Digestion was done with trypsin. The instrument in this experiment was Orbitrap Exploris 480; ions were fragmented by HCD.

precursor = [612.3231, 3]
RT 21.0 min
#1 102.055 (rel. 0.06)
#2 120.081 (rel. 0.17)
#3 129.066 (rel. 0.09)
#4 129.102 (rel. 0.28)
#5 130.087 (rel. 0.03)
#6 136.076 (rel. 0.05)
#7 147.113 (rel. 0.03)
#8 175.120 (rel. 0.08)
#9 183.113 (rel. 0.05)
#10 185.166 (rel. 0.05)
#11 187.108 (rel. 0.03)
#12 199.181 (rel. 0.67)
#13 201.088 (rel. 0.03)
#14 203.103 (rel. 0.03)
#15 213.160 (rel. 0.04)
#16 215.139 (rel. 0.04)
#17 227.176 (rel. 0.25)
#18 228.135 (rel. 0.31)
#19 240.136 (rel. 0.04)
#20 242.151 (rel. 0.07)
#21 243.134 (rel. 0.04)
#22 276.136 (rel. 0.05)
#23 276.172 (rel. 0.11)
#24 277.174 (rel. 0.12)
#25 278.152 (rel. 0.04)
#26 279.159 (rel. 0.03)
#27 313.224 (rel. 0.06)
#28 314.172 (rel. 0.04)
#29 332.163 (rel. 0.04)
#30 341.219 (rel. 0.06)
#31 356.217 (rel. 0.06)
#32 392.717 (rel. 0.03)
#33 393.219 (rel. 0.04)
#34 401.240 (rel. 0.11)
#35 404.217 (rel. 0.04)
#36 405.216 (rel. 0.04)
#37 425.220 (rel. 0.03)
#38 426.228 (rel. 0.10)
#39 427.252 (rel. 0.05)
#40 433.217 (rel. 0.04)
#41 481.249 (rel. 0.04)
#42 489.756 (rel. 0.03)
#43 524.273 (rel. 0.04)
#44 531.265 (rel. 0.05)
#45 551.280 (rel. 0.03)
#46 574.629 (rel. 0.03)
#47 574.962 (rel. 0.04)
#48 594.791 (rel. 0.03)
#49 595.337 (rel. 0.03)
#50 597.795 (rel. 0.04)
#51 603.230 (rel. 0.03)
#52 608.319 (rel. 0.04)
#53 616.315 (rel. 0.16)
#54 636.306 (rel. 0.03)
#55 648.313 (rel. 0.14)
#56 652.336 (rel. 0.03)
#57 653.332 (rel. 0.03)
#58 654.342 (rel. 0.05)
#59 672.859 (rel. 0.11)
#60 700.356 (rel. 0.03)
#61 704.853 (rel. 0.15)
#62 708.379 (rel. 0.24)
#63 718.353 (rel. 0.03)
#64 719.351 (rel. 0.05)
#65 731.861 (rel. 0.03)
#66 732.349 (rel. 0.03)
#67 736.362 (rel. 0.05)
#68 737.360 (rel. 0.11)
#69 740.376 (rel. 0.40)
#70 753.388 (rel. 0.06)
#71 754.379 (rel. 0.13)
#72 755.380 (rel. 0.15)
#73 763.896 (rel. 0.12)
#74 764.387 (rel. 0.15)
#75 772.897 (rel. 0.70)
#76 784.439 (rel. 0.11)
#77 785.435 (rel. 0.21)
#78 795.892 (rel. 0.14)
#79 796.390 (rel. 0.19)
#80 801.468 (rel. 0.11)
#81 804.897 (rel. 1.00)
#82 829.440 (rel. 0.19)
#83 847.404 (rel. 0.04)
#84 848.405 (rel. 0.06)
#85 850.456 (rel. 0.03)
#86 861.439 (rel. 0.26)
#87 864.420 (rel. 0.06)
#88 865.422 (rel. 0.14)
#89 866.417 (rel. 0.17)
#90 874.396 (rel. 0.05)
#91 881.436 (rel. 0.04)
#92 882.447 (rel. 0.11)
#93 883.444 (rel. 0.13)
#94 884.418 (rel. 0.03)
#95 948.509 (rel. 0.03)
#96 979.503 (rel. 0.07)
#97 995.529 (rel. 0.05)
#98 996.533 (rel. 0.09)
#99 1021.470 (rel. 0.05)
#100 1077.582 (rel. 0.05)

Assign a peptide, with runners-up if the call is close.
IIEALTM(+15.99)MDKENVRR
Reliability: 0.90
Competing matches: IIEALTMM(+15.99)DKENVRR (0.05)
The doubt is over which residue is modified.

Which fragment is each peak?
y1 +R 175.120, y6 801.468, y6++ 401.240, y8++ +MD 524.273, y9++ +M(+15.99) 597.795, y10++ +T 648.313, y11++ +L 704.853, y12++ +A 740.376, y13++ +E 804.897, y14++ +I 861.439, y14+++ 574.629, b2 +II 227.176, b3 +E 356.217, b4 +A 427.252, y6-NH3 784.439, y10-CH4SO++ 616.315, y11-CH4SO++ 672.859, y12-CH4SO++ 708.379, y12-NH3++ 731.861, y13-CH4SO++ 772.897, y13-H2O++ 795.892, y13-NH3++ 796.390, y14-CH4SO++ 829.440, a2 199.181, int IEA 314.172, imm(E) 102.055, y14+++ iso1 574.962